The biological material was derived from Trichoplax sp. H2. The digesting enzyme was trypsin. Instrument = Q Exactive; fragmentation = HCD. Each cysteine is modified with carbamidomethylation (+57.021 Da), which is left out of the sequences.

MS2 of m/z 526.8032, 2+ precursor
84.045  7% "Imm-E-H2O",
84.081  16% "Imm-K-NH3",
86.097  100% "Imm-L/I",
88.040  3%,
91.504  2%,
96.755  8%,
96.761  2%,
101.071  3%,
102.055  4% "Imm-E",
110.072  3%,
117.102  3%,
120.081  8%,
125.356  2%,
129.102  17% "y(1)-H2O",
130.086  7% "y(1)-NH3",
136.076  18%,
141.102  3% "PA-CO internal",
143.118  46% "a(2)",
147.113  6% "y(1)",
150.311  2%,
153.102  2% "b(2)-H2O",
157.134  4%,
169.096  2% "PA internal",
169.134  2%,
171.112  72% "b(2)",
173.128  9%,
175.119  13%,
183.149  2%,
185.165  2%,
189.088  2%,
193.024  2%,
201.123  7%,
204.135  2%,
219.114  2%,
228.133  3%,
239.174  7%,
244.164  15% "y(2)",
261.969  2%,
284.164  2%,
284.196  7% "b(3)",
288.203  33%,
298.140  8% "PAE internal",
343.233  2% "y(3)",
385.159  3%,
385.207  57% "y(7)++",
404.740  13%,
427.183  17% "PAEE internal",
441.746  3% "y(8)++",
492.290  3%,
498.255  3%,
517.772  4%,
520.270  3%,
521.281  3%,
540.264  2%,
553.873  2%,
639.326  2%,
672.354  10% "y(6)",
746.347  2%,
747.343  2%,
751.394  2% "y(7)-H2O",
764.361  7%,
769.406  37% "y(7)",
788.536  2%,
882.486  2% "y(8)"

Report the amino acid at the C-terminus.
That is lysine (K).

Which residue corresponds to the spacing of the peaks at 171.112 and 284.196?
It works out to 113.084, which fits leucine or isoleucine (L/I) (residue mass 113.084).

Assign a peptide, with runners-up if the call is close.
* AVLPAEEVPK [0.99]

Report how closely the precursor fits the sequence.
m/z calculated: 526.8030. Resulting error: +0.5 ppm.

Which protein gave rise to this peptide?
EF-hand domain-containing protein (TRIADDRAFT_54259, B3RRJ3, Trichoplax adhaerens), residues 1548 to 1557.

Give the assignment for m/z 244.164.
The peak at m/z 244.164 is assigned to y(2), which represents the last 2 residues (PK), charge 1+.